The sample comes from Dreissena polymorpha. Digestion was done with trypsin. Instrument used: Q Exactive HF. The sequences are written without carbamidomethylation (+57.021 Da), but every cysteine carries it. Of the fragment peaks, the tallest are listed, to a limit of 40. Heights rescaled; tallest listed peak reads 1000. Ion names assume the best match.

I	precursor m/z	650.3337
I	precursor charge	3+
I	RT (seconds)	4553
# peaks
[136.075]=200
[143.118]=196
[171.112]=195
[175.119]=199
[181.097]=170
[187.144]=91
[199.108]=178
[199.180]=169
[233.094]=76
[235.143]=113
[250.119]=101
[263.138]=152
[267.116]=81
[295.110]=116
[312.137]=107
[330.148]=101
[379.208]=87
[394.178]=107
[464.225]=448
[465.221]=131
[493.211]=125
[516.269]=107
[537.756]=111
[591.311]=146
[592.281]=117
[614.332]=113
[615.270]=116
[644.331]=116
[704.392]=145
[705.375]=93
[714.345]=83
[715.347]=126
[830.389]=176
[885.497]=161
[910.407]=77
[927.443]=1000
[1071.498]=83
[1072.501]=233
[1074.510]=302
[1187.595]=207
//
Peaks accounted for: y1 175.12; y3 379.21; y4 516.27; y5 644.33; y7 830.39; y8 927.44; y8++ 464.23; y9 1074.51; y9++ 537.76; y10 1187.60; b2 171.11; y8-NH3 910.41; a2 143.12; int(PT-H2O) 181.10; int(PT) 199.11; int(TM) 233.09; int(YV-CO) 235.14; int(YV) 263.14; int(MY-CO) 267.12; int(MY) 295.11; int(PTM-H2O) 312.14; int(PTM) 330.15; int(MYV) 394.18; int(PTMY) 493.21; int(PTMYV) 592.28; imm(Y) 136.08
First choice: GLPTMYVLFPGEQHGFR, 0.90
Formula: C91H133N23O23S; Calculated monoisotopic mass: 1947.9665 Da; Error: +6.5 ppm; Backbone bonds with an ion: 9 of 16; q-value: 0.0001; Protein: Peptidase S9 prolyl oligopeptidase catalytic domain-containing protein (DPMN_096337, A0A9D4R4M7); Order not shown by the fragments: G1-L2, P3-V7, G11-E12, G15-F16